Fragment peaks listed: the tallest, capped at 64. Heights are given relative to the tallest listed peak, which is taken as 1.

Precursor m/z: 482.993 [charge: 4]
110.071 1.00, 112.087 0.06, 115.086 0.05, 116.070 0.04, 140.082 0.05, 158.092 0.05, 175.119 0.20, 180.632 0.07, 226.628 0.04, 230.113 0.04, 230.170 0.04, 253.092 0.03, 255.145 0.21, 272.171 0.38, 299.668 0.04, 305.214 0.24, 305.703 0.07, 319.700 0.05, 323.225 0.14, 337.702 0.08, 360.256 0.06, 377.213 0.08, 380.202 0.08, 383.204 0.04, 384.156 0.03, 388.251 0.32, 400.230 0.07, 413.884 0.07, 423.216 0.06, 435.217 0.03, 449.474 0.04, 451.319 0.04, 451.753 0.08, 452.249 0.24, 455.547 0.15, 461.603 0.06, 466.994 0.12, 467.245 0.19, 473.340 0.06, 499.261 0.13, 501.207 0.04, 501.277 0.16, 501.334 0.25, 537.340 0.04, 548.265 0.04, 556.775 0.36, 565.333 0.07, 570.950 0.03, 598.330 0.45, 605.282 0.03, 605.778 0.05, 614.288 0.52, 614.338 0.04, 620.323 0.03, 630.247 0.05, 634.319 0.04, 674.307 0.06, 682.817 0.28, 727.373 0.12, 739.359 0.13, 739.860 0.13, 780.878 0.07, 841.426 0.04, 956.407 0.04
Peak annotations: 175.12 is y1 +R; 272.17 is y2 +P; 400.23 is y3 +Q; 501.28 is y4 +T; 598.33 is y5 +P; 299.67 is y5²⁺; 727.37 is y6 +E; 499.26 is y8²⁺ +RN; 556.78 is y9²⁺ +N(deam); 614.29 is y10²⁺ +D; 682.82 is y11²⁺ +H; 455.55 is y11³⁺; 739.36 is y12²⁺ +L; 452.25 is b1 +(tmtpro)-M(ox); 565.33 is b2 +L; 158.09 is y1-NH3; 255.15 is y2-NH3; 383.20 is y3-NH3; 548.27 is y9-NH3²⁺; 605.28 is y10-H2O²⁺; 605.78 is y10-NH3²⁺; 674.31 is y11-NH3²⁺; 501.33 is b2-CH4SO; 537.34 is a2; 466.99 is p-CH4SO⁴⁺; 230.11 is int(TQ); 253.09 is int(HD); 501.21 is int(DN(deam)RN); 110.07 is Imm-H; 112.09 is Imm-R-NH3; 305.21 is whole tag; 467.25 is p-CH4SO⁴⁺+i; 739.86 is y12²⁺+i
Candidate peptides:
1. (tmtpro)-M(ox)LHDN(deam)RNEPTQPR (confidence 90%)
2. (tmtpro)-M(ox)LHDNRN(deam)EPTQPR (confidence 5%)
Elemental formula: C73[13C]7H130N24[15N]2O27S | Matched intensity: 75% | Bond coverage: 11 of 12 | Protein's organism: Homo sapiens | Neutral mass: 1927.943 Da

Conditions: Sampled organism(s): Homo sapiens. The peptides come from proteins digested with trypsin. Data were collected with HCD fragmentation on Orbitrap Exploris 480.